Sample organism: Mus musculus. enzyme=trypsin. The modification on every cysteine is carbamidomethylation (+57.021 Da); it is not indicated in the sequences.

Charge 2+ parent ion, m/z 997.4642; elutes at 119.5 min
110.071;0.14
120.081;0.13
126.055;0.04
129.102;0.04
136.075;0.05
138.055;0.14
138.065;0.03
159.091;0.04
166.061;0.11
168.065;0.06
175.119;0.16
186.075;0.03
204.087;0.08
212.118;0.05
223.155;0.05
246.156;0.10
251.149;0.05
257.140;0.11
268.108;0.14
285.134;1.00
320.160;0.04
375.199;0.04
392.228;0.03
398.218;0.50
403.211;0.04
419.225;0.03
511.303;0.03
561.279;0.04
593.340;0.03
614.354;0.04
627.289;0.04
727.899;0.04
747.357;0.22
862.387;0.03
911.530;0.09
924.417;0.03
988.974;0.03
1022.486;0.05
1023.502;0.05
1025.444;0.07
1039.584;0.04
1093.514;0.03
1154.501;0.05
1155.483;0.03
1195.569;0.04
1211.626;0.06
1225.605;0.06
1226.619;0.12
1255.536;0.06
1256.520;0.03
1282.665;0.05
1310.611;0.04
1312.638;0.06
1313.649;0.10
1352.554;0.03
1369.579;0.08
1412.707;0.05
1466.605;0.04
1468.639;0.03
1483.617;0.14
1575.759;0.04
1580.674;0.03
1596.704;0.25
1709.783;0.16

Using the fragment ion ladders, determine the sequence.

The precursor appears at m/z 997.4642 with charge 2+; its neutral mass is 1992.914 Da.

Beginning at water plus a proton (19.018), read the y ions from the C-terminus:
y1 175.119: +156.101 = R
y2 246.156: +71.037 = A
y3 375.199: +129.043 = E
y4 561.279: +186.080 = W
y5 747.357: +186.078 = W
y6 862.387: +115.030 = D
y7 1025.444: +163.057 = Y
y8 1154.501: +129.057 = E
y9 1255.536: +101.035 = T
y10 1369.579: +114.043 = N
y11 1483.617: +114.038 = N
y12 1596.704: +113.087 = L/I
y13 1709.783: +113.079 = L/I
Last y -> MH+ (whole peptide): 284.14 = a gap that could be F + H

b series, read from the N-terminus, starting from a proton (1.007):
b2 285.134: +284.127 = a gap that could be F + H
b3 398.218: +113.084 = L/I
b4 511.303: +113.085 = L/I

Result: [284.127 Da]LLNNTEYDWWEAR, incomplete where a mass is shown. Leu and Ile weigh the same, so both are written L.

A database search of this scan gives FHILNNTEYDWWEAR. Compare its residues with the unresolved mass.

The gap of 284.127 is FH, calculated 284.127.
Total: 1992.912 Da calculated, 1992.914 Da from the precursor.

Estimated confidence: firm, 99%
Marked peaks: y1 +R = 175.12; y2 +A = 246.16; y3 +E = 375.20; y4 +W = 561.28; y5 +W = 747.36; y6 +D = 862.39; y7 +Y = 1025.44; y8 +E = 1154.50; y9 +T = 1255.54; y10 +N = 1369.58; y11 +N = 1483.62; y12 +L = 1596.70; y13 +I = 1709.78; b2 +FH = 285.13; b3 +I = 398.22; b4 +L = 511.30; y10-NH3 = 1352.55; y11-NH3 = 1466.61; a2 = 257.14; internal HI-CO = 223.16; internal HI = 251.15; immonium H = 110.07; immonium F = 120.08; immonium Y = 136.08; immonium W = 159.09